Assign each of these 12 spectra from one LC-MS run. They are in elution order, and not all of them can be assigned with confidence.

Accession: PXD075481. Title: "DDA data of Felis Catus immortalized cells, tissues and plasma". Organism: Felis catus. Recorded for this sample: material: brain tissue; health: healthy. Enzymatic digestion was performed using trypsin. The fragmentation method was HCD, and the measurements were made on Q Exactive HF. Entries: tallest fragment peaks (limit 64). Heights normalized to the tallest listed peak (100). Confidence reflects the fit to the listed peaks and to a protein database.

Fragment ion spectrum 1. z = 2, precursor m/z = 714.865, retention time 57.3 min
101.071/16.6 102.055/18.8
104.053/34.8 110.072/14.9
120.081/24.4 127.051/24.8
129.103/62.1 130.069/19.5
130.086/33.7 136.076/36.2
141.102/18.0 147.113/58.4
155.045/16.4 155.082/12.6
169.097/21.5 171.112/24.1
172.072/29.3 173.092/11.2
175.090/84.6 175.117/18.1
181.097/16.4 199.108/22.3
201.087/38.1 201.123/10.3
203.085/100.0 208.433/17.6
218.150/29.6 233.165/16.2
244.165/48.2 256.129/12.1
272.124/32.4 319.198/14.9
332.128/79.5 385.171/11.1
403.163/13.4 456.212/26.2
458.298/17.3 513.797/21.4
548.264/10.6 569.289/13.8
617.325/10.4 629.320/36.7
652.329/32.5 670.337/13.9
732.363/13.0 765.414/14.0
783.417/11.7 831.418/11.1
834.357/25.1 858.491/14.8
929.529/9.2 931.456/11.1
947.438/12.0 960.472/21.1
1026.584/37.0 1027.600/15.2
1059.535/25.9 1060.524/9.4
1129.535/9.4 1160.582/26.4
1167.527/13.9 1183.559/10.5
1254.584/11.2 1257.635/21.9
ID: MAEAPASEAITLPK
ID confidence: near certain
Modified residues: none; Molecular formula: C62H105N15O21S; From protein: Microtubule-associated protein (MAP2, A0ABI7YUH5); Species: Felis catus; Neutral mass: 1427.715 Da
Peak labels: 102.06: imm(E) | 104.05: imm(M) | 129.10: y1-H2O | 130.09: y1-NH3 | 147.11: y1 | 175.09: a2 | 203.09: b2 | 244.17: y2 | 256.13: PAS internal | 272.12: AEA internal | 332.13: b3 | 385.17: PASE internal | 403.16: b4 | 456.21: PASEA internal | 458.30: y4 | 513.80: y10^2 | 569.29: PASEAI internal | 858.49: y8 | 929.53: y9 | 1026.58: y10

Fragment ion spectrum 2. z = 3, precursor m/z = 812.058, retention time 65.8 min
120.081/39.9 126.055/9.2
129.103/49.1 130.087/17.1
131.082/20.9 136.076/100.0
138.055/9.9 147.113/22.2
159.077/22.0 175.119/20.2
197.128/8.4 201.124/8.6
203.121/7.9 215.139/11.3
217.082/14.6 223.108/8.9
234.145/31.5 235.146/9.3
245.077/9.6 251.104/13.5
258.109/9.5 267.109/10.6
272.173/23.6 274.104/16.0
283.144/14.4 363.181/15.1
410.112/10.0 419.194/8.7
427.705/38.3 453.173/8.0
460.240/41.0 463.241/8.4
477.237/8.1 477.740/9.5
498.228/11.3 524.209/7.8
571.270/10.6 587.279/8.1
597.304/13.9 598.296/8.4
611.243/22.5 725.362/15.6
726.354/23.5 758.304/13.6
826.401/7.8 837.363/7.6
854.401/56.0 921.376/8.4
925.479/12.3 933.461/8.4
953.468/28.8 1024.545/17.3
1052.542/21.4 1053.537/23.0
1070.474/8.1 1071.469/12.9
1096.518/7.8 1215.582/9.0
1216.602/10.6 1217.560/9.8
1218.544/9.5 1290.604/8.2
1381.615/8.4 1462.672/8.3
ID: SADESGQALLTAGHYASDEVREK
ID confidence: very likely
Modified residues: none; Molecular formula: C101H160N30O40; From protein: Spectrin alpha, non-erythrocytic 1 (SPTAN1, A0ABI8AFI9); Species: Felis catus; Neutral mass: 2433.152 Da
Peak labels: 129.10: y1-H2O | 130.09: y1-NH3 | 131.08: a2 | 136.08: imm(Y) | 147.11: y1 | 159.08: b2 | 274.10: b3 | 933.46: y8 | 1071.47: b21-NH3^2 | 1096.52: y9 | 1215.58: y10-H2O | 1290.60: y11 | 1462.67: y13

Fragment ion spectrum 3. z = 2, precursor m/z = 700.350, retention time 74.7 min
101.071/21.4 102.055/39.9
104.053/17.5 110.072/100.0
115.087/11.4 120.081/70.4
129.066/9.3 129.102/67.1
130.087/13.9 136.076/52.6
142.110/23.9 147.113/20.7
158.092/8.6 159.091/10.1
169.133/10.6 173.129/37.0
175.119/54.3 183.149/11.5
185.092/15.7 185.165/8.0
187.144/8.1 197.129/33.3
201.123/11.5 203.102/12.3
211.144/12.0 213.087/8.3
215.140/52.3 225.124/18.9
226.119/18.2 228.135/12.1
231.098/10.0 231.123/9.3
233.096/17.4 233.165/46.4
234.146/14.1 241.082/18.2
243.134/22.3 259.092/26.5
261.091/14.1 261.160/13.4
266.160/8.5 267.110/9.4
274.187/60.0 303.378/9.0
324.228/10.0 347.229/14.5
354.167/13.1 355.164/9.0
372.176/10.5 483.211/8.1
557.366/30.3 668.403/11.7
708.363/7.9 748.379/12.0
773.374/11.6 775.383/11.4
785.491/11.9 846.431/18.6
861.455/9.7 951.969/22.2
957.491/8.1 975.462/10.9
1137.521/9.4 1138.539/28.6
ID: EMMFLEQSGSLK
ID confidence: likely
Neutral mass: 1398.685 Da
Peak labels: 101.07: imm(Q) | 102.06: a1 | 104.05: imm(M) | 120.08: imm(F) | 129.10: y1-H2O | 130.09: y1-NH3 | 147.11: y1 | 233.10: a2 | 261.09: b2 | 347.23: y3 | 748.38: y7 | 861.46: y8

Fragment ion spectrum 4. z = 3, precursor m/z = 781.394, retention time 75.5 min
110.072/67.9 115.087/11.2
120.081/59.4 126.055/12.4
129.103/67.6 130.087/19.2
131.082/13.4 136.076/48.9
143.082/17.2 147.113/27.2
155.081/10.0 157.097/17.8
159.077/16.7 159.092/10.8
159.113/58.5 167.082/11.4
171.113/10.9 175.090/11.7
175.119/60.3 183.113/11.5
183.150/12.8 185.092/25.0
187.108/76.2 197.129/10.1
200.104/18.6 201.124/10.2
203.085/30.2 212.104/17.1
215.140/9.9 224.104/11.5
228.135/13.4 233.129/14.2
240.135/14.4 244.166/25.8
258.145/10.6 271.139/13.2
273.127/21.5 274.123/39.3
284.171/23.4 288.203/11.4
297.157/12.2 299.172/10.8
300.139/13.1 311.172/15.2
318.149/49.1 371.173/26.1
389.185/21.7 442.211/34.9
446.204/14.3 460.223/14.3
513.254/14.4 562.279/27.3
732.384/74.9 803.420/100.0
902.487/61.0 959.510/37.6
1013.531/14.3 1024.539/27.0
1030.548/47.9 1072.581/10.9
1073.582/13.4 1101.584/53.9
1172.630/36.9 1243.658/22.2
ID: GGPGSAVSPYPSFNPSSDVAALHK
ID confidence: toss-up
Neutral mass: 2341.160 Da
Peak labels: 110.07: imm(H) | 120.08: imm(F) | 129.10: y1-H2O | 130.09: y1-NH3 | 136.08: imm(Y) | 147.11: y1 | 212.10: b3 | 284.17: y2 | 1024.54: y10
Likely also present: SVMAAAQVAGLNC[Carbamidomethyl]LR (2+), giving 175.12: y1 | 187.11: b2 | 288.20: y2 | 318.15: b3 | 389.19: b4 | 460.22: b5 | 562.28: y4 | 732.38: y6 | 803.42: y7 | 902.49: y8 | 1030.55: y9 | 1101.58: y10 | 1243.66: y12

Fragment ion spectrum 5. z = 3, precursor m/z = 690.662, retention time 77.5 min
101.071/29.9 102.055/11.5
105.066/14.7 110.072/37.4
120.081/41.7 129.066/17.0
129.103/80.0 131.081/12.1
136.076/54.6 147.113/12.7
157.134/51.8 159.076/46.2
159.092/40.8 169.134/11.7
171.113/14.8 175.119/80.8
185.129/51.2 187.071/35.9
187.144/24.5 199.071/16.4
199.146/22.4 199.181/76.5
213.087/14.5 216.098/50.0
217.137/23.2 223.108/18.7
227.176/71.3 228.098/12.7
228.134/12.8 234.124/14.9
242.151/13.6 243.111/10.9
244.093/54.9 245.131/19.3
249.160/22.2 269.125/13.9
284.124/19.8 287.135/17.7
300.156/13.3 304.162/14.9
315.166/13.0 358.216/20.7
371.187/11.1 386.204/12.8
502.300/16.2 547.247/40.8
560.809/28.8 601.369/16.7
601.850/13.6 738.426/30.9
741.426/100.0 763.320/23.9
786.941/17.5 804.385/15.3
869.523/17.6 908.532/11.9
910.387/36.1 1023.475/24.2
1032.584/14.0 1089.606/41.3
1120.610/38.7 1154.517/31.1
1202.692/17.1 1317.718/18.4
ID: DAGANFSASEPDAVHVVLDR
ID confidence: very likely
Modified residues: none; Molecular formula: C88H136N26O32; From protein: Glutamine amidotransferase-like class 1 domain-containing protein 1 (GATD1, A0ABI7W649); Species: Felis catus; Neutral mass: 2068.964 Da
Peak labels: 102.06: imm(E) | 110.07: imm(H) | 120.08: imm(F) | 159.08: a2 | 175.12: y1 | 187.07: b2 | 216.10: a3 | 243.11: GAN internal | 244.09: b3 | 284.12: PDA internal | 386.20: y3-NH3 | 502.30: y4 | 560.81: y10^2 | 601.37: y5 | 738.43: y6 | 908.53: y8 | 1120.61: y10
Likely also present: IIMLFTDGGEER (2+), giving 227.18: b2 | 304.16: y2 | 358.22: b3 | 547.25: y5 | 763.32: y7 | 910.39: y8 | 1023.48: y9 | 1154.52: y10

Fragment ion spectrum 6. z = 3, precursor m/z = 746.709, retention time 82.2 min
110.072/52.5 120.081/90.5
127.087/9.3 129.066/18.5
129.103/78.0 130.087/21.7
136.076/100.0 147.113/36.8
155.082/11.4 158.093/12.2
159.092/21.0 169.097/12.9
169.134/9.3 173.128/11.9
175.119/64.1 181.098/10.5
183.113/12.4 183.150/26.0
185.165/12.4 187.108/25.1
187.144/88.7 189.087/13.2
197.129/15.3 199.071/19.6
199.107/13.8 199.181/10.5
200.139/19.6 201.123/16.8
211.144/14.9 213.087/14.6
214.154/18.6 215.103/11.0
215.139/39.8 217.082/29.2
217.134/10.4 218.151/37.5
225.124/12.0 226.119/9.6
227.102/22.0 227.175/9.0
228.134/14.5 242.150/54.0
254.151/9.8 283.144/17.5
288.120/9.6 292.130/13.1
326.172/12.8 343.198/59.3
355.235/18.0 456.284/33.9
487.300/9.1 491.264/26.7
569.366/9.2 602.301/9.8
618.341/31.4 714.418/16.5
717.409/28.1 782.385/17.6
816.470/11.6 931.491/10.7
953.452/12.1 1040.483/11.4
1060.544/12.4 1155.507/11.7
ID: TLQIIQVSEADSGNYQC[Carbamidomethyl]IAK
ID confidence: near certain
Modified residues: carbamidomethylation on C17; Molecular formula: C95H156N26O34S; From protein: Neuronal cell adhesion molecule (NRCAM, A0ABI7X4R3); Species: Felis catus; Neutral mass: 2237.105 Da
Peak labels: 129.10: y1-H2O | 130.09: y1-NH3 | 136.08: imm(Y) | 147.11: y1 | 187.14: a2 | 197.13: b2-H2O | 200.14: y2-H2O | 201.12: y2-NH3 | 215.14: b2 | 218.15: y2 | 288.12: SEA internal | 326.17: b3-NH3 | 343.20: b3 | 355.24: LQI internal | 456.28: b4 | 491.26: y4 | 569.37: b5 | 602.30: y5-NH3 | 782.39: y6 | 953.45: y8 | 1040.48: y9 | 1155.51: y10

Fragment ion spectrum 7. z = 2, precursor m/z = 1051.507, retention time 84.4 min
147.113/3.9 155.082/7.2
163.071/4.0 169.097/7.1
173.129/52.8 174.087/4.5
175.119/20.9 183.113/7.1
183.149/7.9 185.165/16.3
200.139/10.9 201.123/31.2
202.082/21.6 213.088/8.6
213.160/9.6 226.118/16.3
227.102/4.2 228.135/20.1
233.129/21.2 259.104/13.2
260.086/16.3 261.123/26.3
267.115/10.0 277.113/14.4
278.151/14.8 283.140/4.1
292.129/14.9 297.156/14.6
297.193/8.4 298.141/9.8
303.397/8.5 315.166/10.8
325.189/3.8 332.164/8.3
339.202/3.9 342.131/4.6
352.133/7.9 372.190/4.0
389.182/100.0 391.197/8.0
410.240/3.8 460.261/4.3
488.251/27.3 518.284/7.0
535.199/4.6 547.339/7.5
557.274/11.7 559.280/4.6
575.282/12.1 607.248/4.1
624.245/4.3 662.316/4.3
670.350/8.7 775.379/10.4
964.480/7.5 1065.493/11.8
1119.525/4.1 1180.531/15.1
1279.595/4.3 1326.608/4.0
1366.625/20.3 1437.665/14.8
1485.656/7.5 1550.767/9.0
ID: MYGAELASVDFQQASEEAR
ID confidence: very likely
Modified residues: none; Molecular formula: C89H136N24O33S; From protein: Serpin domain-containing protein (SERPINB1, A0ABI7ZJH1); Species: Felis catus; Neutral mass: 2100.999 Da
Peak labels: 175.12: y1 | 267.12: a2 | 352.13: b3 | 662.32: y6 | 1065.49: y9 | 1180.53: y10 | 1279.60: y11 | 1366.63: y12 | 1437.67: y13 | 1550.77: y14

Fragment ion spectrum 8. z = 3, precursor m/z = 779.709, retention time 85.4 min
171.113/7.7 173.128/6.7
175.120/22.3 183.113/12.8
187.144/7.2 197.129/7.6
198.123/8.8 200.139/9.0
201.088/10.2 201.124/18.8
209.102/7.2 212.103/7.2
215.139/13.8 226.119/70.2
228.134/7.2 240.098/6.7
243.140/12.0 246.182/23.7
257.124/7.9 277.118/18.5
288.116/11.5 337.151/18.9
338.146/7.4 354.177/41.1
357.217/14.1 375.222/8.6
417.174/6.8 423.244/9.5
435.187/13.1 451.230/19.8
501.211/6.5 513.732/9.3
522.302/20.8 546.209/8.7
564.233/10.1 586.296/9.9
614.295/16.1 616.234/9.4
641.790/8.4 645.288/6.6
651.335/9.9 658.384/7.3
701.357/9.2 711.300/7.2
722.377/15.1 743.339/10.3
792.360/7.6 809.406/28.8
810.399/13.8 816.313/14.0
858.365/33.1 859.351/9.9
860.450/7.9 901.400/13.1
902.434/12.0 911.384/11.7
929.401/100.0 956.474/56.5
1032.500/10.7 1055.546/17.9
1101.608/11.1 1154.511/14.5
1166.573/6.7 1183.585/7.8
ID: IEAHYEDAPQQVFSAEFEVK
ID confidence: near certain
Modified residues: none; Molecular formula: C106H153N25O35; From protein: Complement C3 (C3, A0ABI8ASK7); Species: Felis catus; Neutral mass: 2336.105 Da
Peak labels: 200.14: QV-CO internal | 201.09: EA internal | 209.10: AH internal | 215.14: a2 | 226.12: b4^2 | 228.13: QV internal | 246.18: y2 | 257.12: QQ internal | 277.12: EF internal | 338.15: EAH internal | 354.18: PQQ internal | 357.22: y3-H2O | 375.22: y3 | 435.19: FSAE internal | 451.23: b4 | 501.21: EAHY internal | 513.73: b9^2 | 586.30: a5 | 614.30: b5 | 641.79: b11^2 | 651.34: y5 | 722.38: y6 | 743.34: b6 | 809.41: y7 | 858.37: b7 | 911.38: b8-H2O | 929.40: b8 | 956.47: y8 | 1055.55: y9 | 1154.51: b10 | 1166.57: y10-NH3

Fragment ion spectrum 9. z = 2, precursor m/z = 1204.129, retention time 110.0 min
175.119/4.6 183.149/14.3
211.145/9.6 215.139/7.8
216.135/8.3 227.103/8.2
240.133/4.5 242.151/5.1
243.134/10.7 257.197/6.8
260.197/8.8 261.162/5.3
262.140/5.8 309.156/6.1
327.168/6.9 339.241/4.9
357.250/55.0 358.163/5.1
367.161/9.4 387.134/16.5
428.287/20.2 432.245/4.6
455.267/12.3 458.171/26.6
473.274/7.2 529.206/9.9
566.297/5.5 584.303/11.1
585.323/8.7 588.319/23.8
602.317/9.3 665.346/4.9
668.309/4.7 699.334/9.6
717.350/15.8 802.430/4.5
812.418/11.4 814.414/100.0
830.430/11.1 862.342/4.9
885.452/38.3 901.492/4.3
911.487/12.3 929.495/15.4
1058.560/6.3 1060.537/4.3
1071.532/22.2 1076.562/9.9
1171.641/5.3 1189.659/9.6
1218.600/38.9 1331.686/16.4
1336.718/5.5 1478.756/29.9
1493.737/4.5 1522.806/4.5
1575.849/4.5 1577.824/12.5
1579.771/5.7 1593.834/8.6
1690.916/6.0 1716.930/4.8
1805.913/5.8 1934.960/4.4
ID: ESKKEDLVFIFWAPEC[Carbamidomethyl]APLK
ID confidence: near certain
Modified residues: carbamidomethylation on C16; Molecular formula: C113H171N25O31S; From protein: ADF-H domain-containing protein (MANF, A0ABI7ZQ15); Species: Felis catus; Neutral mass: 2406.243 Da
Peak labels: 183.15: PL-CO internal | 211.15: PL internal | 216.14: SK internal | 227.10: PE internal | 257.20: KK internal | 260.20: y2 | 261.16: FI internal | 327.17: b3-H2O | 339.24: y3-H2O | 357.25: y3 | 358.16: EDL internal | 387.13: PEC[Carbamidomethyl] internal | 428.29: y4 | 455.27: b4-H2O | 458.17: APEC[Carbamidomethyl] internal | 473.27: b4 | 584.30: b5-H2O | 588.32: y5 | 602.32: b5 | 668.31: PEC[Carbamidomethyl]APL internal | 699.33: b6-H2O | 717.35: b6 | 802.43: a7 | 812.42: b7-H2O | 814.41: y7 | 830.43: b7 | 885.45: y8 | 911.49: b8-H2O | 929.50: b8 | 1058.56: b9-H2O | 1071.53: y9 | 1076.56: b9 | 1171.64: b10-H2O | 1189.66: b10 | 1218.60: y10 | 1331.69: y11 | 1336.72: b11 | 1478.76: y12 | 1522.81: b12 | 1577.82: y13 | 1593.83: b13 | 1934.96: y16

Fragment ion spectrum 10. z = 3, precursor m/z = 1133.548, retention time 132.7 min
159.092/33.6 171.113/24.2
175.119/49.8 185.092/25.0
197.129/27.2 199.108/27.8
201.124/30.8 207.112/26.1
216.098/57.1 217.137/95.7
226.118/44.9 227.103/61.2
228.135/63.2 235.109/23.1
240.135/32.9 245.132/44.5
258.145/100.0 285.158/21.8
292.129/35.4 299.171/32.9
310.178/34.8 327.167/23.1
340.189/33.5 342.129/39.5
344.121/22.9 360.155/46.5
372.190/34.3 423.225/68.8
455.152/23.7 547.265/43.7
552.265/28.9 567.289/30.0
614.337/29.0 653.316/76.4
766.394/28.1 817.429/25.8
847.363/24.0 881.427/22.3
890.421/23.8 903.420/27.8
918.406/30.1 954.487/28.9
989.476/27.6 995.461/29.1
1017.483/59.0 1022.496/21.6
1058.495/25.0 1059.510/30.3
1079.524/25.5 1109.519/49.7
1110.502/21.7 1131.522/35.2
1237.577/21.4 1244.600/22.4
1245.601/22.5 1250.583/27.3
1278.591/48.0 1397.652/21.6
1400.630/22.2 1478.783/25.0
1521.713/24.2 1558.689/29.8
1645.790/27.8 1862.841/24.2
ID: FRQDGNEAVGGFFSQIGQLYMVHHLWAYK
ID confidence: very likely
Modified residues: none; Molecular formula: C158H224N42O41S; From protein: NIPSNAP domain-containing protein (NIPSNAP2, A0ABI7XNY6); Species: Felis catus; Neutral mass: 3397.622 Da
Peak labels: 159.09: imm(W) | 310.18: y2 | 547.27: b4 | 567.29: y4 | 817.43: y6 | 847.36: b7 | 918.41: b8 | 954.49: y7 | 989.48: a9 | 1017.48: b9 | 1131.52: b11 | 1278.59: b12

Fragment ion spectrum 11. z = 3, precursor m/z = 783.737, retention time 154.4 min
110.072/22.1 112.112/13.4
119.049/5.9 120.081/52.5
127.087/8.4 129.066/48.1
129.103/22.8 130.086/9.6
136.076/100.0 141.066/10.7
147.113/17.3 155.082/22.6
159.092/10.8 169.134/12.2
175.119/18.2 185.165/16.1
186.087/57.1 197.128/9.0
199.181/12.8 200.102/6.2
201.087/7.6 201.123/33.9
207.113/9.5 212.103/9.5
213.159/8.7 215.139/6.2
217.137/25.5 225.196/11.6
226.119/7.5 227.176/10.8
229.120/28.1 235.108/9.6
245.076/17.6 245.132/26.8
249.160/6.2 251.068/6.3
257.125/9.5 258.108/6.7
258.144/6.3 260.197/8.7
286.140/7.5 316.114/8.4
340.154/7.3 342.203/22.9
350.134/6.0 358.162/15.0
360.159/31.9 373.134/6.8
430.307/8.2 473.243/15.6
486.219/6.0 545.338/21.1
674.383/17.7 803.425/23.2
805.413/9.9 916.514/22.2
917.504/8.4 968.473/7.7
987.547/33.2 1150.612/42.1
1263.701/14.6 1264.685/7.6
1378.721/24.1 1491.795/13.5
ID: GAGAEDLIMLDIYAIEELREK
ID confidence: near certain
Modified residues: none; Molecular formula: C103H169N25O35S; From protein: Alanine--tRNA ligase (AARS1, A0ABI7WAV0); Species: Felis catus; Neutral mass: 2348.189 Da
Peak labels: 129.07: b2 | 129.10: y1-H2O | 130.09: y1-NH3 | 136.08: imm(Y) | 147.11: y1 | 186.09: b3 | 199.18: LI-CO internal | 200.10: AGA internal | 201.09: AE internal | 201.12: DL-CO internal | 207.11: YA-CO internal | 217.14: IM-CO internal | 227.18: LI internal | 229.12: DL internal | 235.11: YA internal | 245.08: ED internal | 245.13: IM internal | 257.13: b4 | 258.11: GAE internal | 258.14: y2-H2O | 316.11: AED internal | 340.15: EDL-H2O internal | 342.20: DLI internal | 358.16: EDL internal | 360.16: MLD internal | 373.13: GAED internal | 473.24: DLIM internal | 545.34: y4 | 674.38: y5 | 803.43: y6 | 916.51: y7 | 987.55: y8 | 1150.61: y9 | 1263.70: y10 | 1378.72: y11 | 1491.80: y12

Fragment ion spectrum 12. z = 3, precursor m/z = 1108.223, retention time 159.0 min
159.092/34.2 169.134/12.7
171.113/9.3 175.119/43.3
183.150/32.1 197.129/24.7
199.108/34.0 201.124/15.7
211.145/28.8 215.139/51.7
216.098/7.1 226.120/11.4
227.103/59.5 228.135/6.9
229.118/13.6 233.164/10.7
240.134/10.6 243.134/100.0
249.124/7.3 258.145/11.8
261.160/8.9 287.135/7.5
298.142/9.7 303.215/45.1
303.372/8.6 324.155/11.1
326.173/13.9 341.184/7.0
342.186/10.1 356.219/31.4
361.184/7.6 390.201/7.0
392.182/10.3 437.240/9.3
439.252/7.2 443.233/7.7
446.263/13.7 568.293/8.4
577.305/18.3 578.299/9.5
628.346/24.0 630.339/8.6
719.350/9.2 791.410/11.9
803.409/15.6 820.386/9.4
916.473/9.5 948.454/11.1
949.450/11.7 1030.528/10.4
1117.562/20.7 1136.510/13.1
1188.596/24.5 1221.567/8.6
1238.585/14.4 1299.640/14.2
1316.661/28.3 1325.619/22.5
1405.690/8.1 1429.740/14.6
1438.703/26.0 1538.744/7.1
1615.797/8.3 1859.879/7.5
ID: ELPEPLMTFELYDEWIQASNIQEQDKR
ID confidence: very likely
Modified residues: none; Molecular formula: C148H224N36O49S; From protein: Rho GTPase activating protein 44 (ARHGAP44, A0ABI7ZZM8); Species: Felis catus; Neutral mass: 3321.647 Da
Peak labels: 159.09: imm(W) | 175.12: y1 | 215.14: a2 | 243.13: b2 | 287.14: QAS internal | 303.22: y2 | 324.16: PEP internal | 342.19: PLM internal | 390.20: FEL internal | 392.18: LYD internal | 437.24: LPEP internal | 443.23: PLMT internal | 803.41: y6 | 1030.53: y8 | 1117.56: y9 | 1188.60: y10 | 1299.64: y11-NH3 | 1316.66: y11 | 1429.74: y12 | 1859.88: y15